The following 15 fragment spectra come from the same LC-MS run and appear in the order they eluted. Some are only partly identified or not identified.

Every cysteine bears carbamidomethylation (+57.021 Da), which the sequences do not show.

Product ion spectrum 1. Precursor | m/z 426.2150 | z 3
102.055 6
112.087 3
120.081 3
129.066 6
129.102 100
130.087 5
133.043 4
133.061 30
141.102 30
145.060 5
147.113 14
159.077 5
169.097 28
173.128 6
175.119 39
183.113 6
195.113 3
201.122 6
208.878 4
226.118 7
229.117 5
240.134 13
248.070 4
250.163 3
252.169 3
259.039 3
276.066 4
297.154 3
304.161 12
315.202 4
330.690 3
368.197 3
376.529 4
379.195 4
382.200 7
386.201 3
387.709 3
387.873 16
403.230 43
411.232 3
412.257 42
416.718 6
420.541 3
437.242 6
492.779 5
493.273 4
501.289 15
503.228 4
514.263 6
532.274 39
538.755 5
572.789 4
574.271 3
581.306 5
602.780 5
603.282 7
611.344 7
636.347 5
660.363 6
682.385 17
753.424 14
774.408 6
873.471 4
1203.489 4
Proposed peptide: DCKVNKEVER
Conf.: 0.99
Formula: C51H89N17O19S; Precursor error: -0.8 ppm; Share of listed intensity explained: 37%; Neutral mass: 1275.623 Da
Ions assigned: y_3 = 403.23 | y_4 = 532.27 | y_1 = 175.12 | y_9^3 = 387.87 | y_8^2 = 501.29 | y_2 = 304.16 | y_4-18 = 514.26 | E immonium = 102.06 | y_7^2 = 437.24 | y_6 = 774.41 | y_5 = 660.36 | y_9^2 = 581.31 | y_8-17^2 = 492.78 | y_7 = 873.47 | b_2 = 276.07 | b_4 = 503.23 | y_9-17^2 = 572.79 | C(cam) immonium = 133.04 | a_2 = 248.07 | y_6-17^2 = 379.20 | y_3-17 = 386.20 | R-17 immonium = 112.09 | precursor-17^3 = 420.54 | y_6^2 = 387.71 | y_5^2 = 330.69

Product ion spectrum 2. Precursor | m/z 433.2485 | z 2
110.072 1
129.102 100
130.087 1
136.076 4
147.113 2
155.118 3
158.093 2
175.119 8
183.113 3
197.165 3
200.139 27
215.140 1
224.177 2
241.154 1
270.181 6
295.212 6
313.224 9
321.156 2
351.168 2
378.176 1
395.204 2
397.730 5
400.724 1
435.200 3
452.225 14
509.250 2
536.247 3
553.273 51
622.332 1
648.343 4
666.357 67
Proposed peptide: AKITGGYR
Conf.: 0.99
Formula: C38H64N12O11; Precursor error: +0.8 ppm; Share of listed intensity explained: 63%; Neutral mass: 864.482 Da
Ions assigned: y_6 = 666.36 | y_5 = 553.27 | b_2 = 200.14 | y_4 = 452.23 | b_3 = 313.22 | y_1 = 175.12 | b_3-18 = 295.21 | y_7^2 = 397.73 | y_6-18 = 648.34 | Y immonium = 136.08 | b_2-17 = 183.11 | y_5-17 = 536.25 | y_4-17 = 435.20 | y_1-17 = 158.09 | y_2-17 = 321.16 | y_3 = 395.20 | y_3-17 = 378.18 | IT internal = 215.14

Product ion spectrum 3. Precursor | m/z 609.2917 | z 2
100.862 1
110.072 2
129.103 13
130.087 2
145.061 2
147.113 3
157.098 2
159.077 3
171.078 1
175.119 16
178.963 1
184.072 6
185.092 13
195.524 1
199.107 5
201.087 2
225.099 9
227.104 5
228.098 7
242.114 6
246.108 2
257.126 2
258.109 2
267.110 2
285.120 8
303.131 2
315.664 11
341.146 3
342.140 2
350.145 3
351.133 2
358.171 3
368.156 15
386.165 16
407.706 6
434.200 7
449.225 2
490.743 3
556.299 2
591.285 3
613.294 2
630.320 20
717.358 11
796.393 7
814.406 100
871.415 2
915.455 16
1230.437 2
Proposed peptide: GSGTTPSPVSGDR
Conf.: 0.99
Formula: C48H80N16O21; Precursor error: +0.4 ppm; Share of listed intensity explained: 74%; Neutral mass: 1216.569 Da
Ions assigned: y_8 = 814.41 | y_6 = 630.32 | b_5-18 = 386.17 | y_9 = 915.46 | y_1 = 175.12 | PS internal = 185.09 | y_7 = 717.36 | y_6^2 = 315.66 | b_4-18 = 285.12 | y_8-18 = 796.39 | SGT-18 internal = 228.10 | y_4 = 434.20 | b_3-18 = 184.07 | y_8^2 = 407.71 | TP internal = 199.11 | GT internal = 159.08 | PS-28 internal = 157.10 | b_2 = 145.06 | b_4 = 303.13 | y_9-18^2 = 449.23 | SGT internal = 246.11 | b_10 = 871.42 | y_6-17 = 613.29

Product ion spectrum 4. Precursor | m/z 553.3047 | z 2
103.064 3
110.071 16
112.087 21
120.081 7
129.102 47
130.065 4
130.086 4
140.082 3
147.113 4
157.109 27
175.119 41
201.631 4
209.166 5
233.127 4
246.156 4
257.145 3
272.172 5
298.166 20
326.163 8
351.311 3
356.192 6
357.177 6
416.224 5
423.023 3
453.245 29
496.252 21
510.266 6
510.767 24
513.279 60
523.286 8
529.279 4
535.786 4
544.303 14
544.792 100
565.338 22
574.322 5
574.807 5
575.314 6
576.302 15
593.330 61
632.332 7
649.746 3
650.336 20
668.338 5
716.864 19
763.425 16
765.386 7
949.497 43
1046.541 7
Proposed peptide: RWIHPPSGR
Conf.: 0.99
Formula: C50H76N18O11; Precursor error: +0.7 ppm; Share of listed intensity explained: 66%; Neutral mass: 1104.595 Da
Ions assigned: precursor-17^2 = 544.79 | b_4 = 593.33 | y_5 = 513.28 | y_8 = 949.50 | y_1 = 175.12 | y_1-18 = 157.11 | a_4 = 565.34 | R-17 immonium = 112.09 | y_5-17 = 496.25 | y_6 = 650.34 | H immonium = 110.07 | y_7 = 763.43 | b_4-17 = 576.30 | precursor-18^2 = 544.30 | b_2-17 = 326.16 | y_6-18 = 632.33 | b_4-18 = 575.31 | y_4 = 416.22 | y_5^2 = 257.15

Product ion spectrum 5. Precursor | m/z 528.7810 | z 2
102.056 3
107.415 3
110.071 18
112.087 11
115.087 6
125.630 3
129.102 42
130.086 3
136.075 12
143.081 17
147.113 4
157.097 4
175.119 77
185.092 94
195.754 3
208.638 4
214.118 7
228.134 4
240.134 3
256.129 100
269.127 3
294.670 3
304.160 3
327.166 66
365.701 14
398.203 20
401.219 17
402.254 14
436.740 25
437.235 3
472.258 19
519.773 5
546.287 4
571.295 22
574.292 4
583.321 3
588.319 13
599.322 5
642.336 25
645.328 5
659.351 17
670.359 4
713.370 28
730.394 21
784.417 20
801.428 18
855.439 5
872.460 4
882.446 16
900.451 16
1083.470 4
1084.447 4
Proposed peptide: [Acetyl]-AAAAAAGEARR
Conf.: 0.99
Formula: C42H73N17O15; Precursor error: +0.2 ppm; Share of listed intensity explained: 79%; Neutral mass: 1055.547 Da
Ions assigned: b_3 = 256.13 | b_2 = 185.09 | y_1 = 175.12 | b_4 = 327.17 | y_7-17 = 713.37 | y_9^2 = 436.74 | y_6-17 = 642.34 | y_5-17 = 571.30 | y_7 = 730.39 | b_5 = 398.20 | y_10^2 = 472.26 | y_8 = 801.43 | AA internal = 143.08 | y_8^2 = 401.22 | y_6 = 659.35 | b_10 = 882.45 | y_7^2 = 365.70 | y_3 = 402.25 | y_5 = 588.32 | R-17 immonium = 112.09 | AAA internal = 214.12 | AA-28 internal = 115.09 | y_9-17 = 855.44 | precursor-18^2 = 519.77 | a_3 = 228.13 | a_2 = 157.10 | y_9 = 872.46 | E immonium = 102.06

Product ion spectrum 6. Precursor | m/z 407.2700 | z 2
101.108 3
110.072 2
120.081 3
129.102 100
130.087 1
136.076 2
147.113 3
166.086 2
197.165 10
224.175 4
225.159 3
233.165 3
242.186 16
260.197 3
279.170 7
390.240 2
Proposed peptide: KPAKKNK
Conf.: 0.60
Competing matches: something else (prob. 0.40)
Neutral mass: 812.525 Da
Ions assigned: y_1-18 = 129.10 | a_1 = 101.11 | y_1 = 147.11 | y_1-17 = 130.09

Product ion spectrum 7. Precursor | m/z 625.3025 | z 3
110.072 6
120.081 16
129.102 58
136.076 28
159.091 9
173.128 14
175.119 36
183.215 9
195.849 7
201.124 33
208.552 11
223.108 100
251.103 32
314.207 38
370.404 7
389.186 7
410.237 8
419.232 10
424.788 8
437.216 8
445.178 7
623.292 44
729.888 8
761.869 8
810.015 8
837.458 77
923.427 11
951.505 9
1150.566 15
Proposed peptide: SYTPM[Oxidation]KGGISNVWFDR
Conf.: 0.90
Formula: C84H124N22O25S; Precursor error: +1.5 ppm; Share of listed intensity explained: 56%; Neutral mass: 1872.886 Da
Ions assigned: a_2 = 223.11 | y_4 = 623.29 | y_1 = 175.12 | IS internal = 201.12 | b_2 = 251.10 | Y immonium = 136.08 | F immonium = 120.08 | y_10 = 1150.57 | IS-28 internal = 173.13 | y_7 = 923.43 | W immonium = 159.09 | y_3 = 437.22 | y_13^2 = 761.87

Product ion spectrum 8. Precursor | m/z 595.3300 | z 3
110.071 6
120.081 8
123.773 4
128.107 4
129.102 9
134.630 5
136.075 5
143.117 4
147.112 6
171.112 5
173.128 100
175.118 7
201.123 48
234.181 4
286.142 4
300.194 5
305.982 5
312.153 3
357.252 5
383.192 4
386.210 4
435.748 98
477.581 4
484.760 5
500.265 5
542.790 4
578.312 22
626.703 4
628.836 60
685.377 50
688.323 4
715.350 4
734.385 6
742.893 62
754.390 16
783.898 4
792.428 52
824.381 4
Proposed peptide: SLVDLTAVDVPTRQNR
Conf.: 0.99
Formula: C75H130N24O26; Precursor error: +5.2 ppm; Share of listed intensity explained: 84%; Neutral mass: 1782.968 Da
Ions assigned: a_2 = 173.13 | y_7^2 = 435.75 | y_13^2 = 742.89 | y_11^2 = 628.84 | y_14^2 = 792.43 | y_12^2 = 685.38 | b_2 = 201.12 | y_10^2 = 578.31 | y_6-17 = 754.39 | y_1 = 175.12 | y_13-17^2 = 734.39 | AV internal = 171.11 | b_3 = 300.19 | y_9^2 = 542.79 | y_6^2 = 386.21 | AV-28 internal = 143.12 | DVP internal = 312.15

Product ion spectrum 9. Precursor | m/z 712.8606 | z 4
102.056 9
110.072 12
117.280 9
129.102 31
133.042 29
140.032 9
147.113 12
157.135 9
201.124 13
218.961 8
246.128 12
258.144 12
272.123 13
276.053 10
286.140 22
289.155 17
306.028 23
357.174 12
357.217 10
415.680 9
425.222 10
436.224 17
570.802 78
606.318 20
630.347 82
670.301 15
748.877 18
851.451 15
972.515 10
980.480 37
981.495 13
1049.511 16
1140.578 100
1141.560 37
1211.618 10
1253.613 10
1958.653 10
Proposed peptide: LALVHDMAECIVGDIAPADNIPKEEK
Conf.: 0.90
Formula: C123H202N32O41S2; Precursor error: -0.5 ppm; Share of listed intensity explained: 68%; Neutral mass: 2847.413 Da
Ions assigned: y_10 = 1140.58 | y_5 = 630.35 | y_10^2 = 570.80 | b_9 = 980.48 | y_1-18 = 129.10 | C(cam) immonium = 133.04 | GDI internal = 286.14 | y_11^2 = 606.32 | y_14^2 = 748.88 | b_8 = 851.45 | VGD internal = 272.12 | y_2-18 = 258.14 | y_1 = 147.11 | H immonium = 110.07 | y_11 = 1211.62 | b_11 = 1253.61 | y_8 = 972.52 | E immonium = 102.06 | a_2 = 157.14

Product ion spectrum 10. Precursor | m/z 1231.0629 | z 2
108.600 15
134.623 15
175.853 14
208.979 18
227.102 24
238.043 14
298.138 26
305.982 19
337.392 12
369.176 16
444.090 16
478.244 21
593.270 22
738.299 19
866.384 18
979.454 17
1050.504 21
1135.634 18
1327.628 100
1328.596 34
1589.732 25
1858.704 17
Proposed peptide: AVPEAAAM[Oxidation]DYVGGYALCLDMTAR
Conf.: 0.90
Formula: C105H165N27O35S3; Precursor error: -0.4 ppm; Share of listed intensity explained: 58%; Neutral mass: 2460.111 Da
Ions assigned: y_12 = 1327.63 | PEA internal = 298.14 | y_14 = 1589.73 | PE internal = 227.10 | y_5 = 593.27 | y_9 = 1050.50 | y_4 = 478.24 | y_7 = 866.38 | y_8 = 979.45 | PEAA internal = 369.18

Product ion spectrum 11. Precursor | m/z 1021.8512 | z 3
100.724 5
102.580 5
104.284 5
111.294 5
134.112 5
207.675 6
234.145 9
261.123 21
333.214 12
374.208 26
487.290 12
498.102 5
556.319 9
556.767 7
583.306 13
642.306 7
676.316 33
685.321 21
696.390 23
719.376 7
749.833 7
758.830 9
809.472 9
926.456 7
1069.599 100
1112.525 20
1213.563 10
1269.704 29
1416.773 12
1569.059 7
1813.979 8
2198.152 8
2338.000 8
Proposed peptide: VNGELRQEGETSSM[Oxidation]IFSIPYIISYVSK
Conf.: 0.90
Formula: C136H215N33O45S; Precursor error: +1.5 ppm; Share of listed intensity explained: 74%; Neutral mass: 3062.532 Da
Ions assigned: y_9 = 1069.60 | y_11 = 1269.70 | IPY internal = 374.21 | y_6 = 696.39 | M[Oxidation]I internal = 261.12 | b_13-18^2 = 685.32 | b_10 = 1112.53 | y_5 = 583.31 | y_3 = 333.21 | y_12 = 1416.77 | IPYI internal = 487.29 | b_11 = 1213.56 | b_14-18^2 = 758.83 | y_2 = 234.15 | y_7 = 809.47 | b_12-17^2 = 642.31 | b_8 = 926.46 | b_10^2 = 556.77

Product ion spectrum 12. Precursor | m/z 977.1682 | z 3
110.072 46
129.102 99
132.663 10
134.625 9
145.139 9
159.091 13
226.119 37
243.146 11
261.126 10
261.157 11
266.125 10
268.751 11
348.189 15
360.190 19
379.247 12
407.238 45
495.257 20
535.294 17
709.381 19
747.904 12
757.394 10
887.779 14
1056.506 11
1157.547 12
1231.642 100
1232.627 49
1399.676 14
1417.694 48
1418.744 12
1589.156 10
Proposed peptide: GVLHQFSGTETNKIWPYVYTLFSNK
Conf.: 0.90
Formula: C138H201N33O38; Precursor error: +0.6 ppm; Share of listed intensity explained: 73%; Neutral mass: 2928.483 Da
Ions assigned: y_10 = 1231.64 | a_2 = 129.10 | y_11 = 1417.69 | H immonium = 110.07 | b_4 = 407.24 | y_4 = 495.26 | PYV internal = 360.19 | y_6 = 709.38 | b_5 = 535.29 | y_3 = 348.19 | b_13 = 1399.68 | W immonium = 159.09 | b_11 = 1157.55 | y_2-18 = 243.15 | y_2 = 261.16 | b_10 = 1056.51 | HQ internal = 266.13 | y_12-17^2 = 757.39

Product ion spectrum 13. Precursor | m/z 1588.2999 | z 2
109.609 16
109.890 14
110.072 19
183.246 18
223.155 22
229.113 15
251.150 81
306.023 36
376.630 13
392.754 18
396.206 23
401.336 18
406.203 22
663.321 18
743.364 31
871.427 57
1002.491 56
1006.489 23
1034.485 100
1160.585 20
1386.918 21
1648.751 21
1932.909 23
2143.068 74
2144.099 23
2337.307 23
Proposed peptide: HLYDTLQYPIGLIASSWGGTPIEAWSSGR
Conf.: 0.90
Formula: C146H215N37O43; Precursor error: +2.5 ppm; Share of listed intensity explained: 61%; Neutral mass: 3174.585 Da
Ions assigned: b_8 = 1034.49 | b_2 = 251.15 | b_7 = 871.43 | y_9 = 1002.49 | b_6 = 743.36 | a_8 = 1006.49 | b_3-18 = 396.21 | a_2 = 223.16 | y_4 = 406.20 | y_16 = 1648.75 | y_11 = 1160.59 | H immonium = 110.07 | y_6 = 663.32

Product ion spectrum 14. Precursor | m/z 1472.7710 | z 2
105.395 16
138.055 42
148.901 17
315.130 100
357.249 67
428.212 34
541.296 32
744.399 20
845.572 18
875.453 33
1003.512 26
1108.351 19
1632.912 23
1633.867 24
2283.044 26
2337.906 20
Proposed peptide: GEQILLSDNAASLAVQAFLQMCNLPIK
Conf.: 0.90
Formula: C129H214N34O40S2; Precursor error: +2.6 ppm; Share of listed intensity explained: 61%; Neutral mass: 2943.527 Da
Ions assigned: b_3 = 315.13 | y_3 = 357.25 | b_4 = 428.21 | y_7 = 875.45 | b_5 = 541.30 | y_8 = 1003.51 | y_6 = 744.40

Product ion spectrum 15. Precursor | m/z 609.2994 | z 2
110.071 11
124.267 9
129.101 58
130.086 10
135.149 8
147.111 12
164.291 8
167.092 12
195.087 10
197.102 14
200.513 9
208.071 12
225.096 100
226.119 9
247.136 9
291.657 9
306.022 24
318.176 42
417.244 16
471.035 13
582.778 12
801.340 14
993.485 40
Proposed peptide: SHGQDYLVGNK
Conf.: 0.90
Formula: C52H80N16O18; Precursor error: +0.5 ppm; Share of listed intensity explained: 74%; Neutral mass: 1216.584 Da
Ions assigned: b_2 = 225.10 | y_1-18 = 129.10 | y_3 = 318.18 | y_9 = 993.49 | y_4 = 417.24 | a_2 = 197.10 | b_7 = 801.34 | y_1 = 147.11 | HG-28 internal = 167.09 | H immonium = 110.07 | HG internal = 195.09 | y_1-17 = 130.09

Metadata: Sample from Homo sapiens. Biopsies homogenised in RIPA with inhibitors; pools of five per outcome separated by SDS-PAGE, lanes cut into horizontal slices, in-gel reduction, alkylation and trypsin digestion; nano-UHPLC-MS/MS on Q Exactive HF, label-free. The proteins had been digested by trypsin. Data were collected on Q Exactive HF.